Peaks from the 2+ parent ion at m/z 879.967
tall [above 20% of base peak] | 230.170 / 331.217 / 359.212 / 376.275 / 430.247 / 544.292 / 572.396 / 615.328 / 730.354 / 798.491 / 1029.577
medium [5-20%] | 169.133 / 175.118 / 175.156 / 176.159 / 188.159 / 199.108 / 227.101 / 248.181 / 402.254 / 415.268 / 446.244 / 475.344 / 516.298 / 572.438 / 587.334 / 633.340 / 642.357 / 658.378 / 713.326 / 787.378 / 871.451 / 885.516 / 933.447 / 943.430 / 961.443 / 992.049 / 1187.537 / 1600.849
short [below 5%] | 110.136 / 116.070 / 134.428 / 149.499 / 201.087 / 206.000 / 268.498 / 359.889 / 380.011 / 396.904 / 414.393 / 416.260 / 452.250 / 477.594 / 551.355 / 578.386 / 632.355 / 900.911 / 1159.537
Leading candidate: [TMT6plex]-EANAN[Deamidated]GSSPEPVK[TMT6plex]
Confidence in the match: 99%
Modifications: a TMT 6/10/11-plex tag on the N-terminus, deamidation on N5 and a TMT 6/10/11-plex tag on K13; Formula: C69[13C]8H125N17[15N]2O27; Calculated monoisotopic mass: 1757.9201 Da; Explained intensity: 74%; Bond coverage: 11 of 12; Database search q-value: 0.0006; Species: Homo sapiens
Labelled peaks: 199.108: int(PE-28), 227.101: int(PE), 230.170: whole tag, 331.217: a1, 359.212: b1, 376.275: y1, 402.254: a2, 430.247: b2, 475.344: y2, 516.298: a3, 544.292: b3, 572.396: y3, 587.334: a4, 615.328: b4, 713.326: b5-17, 730.354: b5, 787.378: b6, 798.491: y5, 871.451: parent-17(2+), 885.516: y6, 933.447: a8, 943.430: b8-18, 961.443: b8, 1029.577: y8, 1159.537: a10, 1187.537: b10

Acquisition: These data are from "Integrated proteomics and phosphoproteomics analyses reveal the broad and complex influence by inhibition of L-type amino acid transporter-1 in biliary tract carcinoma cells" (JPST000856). Taxonomy: Homo sapiens. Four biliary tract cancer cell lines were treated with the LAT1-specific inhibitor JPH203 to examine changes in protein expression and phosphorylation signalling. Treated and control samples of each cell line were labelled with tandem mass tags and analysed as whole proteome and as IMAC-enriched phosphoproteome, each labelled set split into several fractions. The sample: strain: KKU-213; material: biliary tract cancer cells; extract: whole proteome. The digestion used trypsin. The experiment used Q Exactive as its mass spectrometer.